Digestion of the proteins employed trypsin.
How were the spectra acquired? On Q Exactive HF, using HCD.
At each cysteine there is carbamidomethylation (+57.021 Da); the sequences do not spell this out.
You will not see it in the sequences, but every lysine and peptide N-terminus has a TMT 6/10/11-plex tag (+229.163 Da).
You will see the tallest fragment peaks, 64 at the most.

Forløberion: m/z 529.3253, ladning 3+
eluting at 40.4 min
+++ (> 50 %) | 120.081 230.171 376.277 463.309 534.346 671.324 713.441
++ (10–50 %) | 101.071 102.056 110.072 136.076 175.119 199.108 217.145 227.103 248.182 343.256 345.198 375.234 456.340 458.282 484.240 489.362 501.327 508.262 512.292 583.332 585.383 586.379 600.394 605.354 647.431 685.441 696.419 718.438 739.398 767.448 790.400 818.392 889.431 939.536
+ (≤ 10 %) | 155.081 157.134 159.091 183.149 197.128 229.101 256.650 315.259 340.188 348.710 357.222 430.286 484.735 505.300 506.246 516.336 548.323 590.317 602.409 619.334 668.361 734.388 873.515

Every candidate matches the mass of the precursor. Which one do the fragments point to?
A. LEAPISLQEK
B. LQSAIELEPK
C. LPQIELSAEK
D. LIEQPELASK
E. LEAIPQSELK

It is D, LIEQPELASK.

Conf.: 99%
Peak labels:
mz,ion
101.07,Q immonium
102.06,E immonium
230.17,intact tag
315.26,a1
340.19,internal PEL
343.26,b1
376.28,y1
456.34,b2
463.31,y2
516.34,y3-18
534.35,y3
585.38,b3
647.43,y4
685.44,a4
696.42,b4-17
713.44,b4
939.54,b6